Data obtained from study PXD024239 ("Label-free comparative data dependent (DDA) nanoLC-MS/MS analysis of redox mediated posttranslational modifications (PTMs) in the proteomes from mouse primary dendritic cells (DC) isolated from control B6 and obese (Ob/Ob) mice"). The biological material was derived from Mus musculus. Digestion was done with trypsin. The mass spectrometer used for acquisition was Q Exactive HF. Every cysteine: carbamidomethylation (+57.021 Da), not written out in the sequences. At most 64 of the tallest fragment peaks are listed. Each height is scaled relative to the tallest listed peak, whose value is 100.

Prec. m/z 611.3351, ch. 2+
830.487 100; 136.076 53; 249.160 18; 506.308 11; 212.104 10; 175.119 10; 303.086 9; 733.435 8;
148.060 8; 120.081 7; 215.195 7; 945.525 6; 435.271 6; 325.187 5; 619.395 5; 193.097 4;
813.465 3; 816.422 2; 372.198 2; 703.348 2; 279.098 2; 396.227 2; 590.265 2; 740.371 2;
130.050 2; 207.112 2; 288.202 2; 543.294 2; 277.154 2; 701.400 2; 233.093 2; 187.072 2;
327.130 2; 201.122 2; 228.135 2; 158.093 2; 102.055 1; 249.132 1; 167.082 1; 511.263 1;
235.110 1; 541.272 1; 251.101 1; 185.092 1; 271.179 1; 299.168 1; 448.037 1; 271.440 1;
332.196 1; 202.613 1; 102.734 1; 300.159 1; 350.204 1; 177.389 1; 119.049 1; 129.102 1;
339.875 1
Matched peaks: 175.119 y1, 288.202 y2, 435.271 y3, 506.308 y4, 619.395 y5, 733.435 y6, 830.487 y7, 945.525 y8, 277.154 b2, 158.093 y1-NH3, 271.179 y2-NH3, 813.465 y7-NH3, 249.160 a2, 212.104 internal-PN, 228.135 internal-NL, 251.101 internal-YD-CO, 279.098 internal-YD, 325.187 internal-PNL, 327.130 internal-DPN, 332.196 internal-LAF, 396.227 internal-PNLA, 543.294 internal-PNLAF, 120.081 imm. F, 136.076 imm. Y
Interpretation: IYDPNLAFLR, 0.99
Molecular formula: C58H88N14O15
Monoisotopic mass: 1220.6554 Da
Mass error: +0.2 ppm
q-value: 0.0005
Species: Mus musculus
Order taken from the database: I1-Y2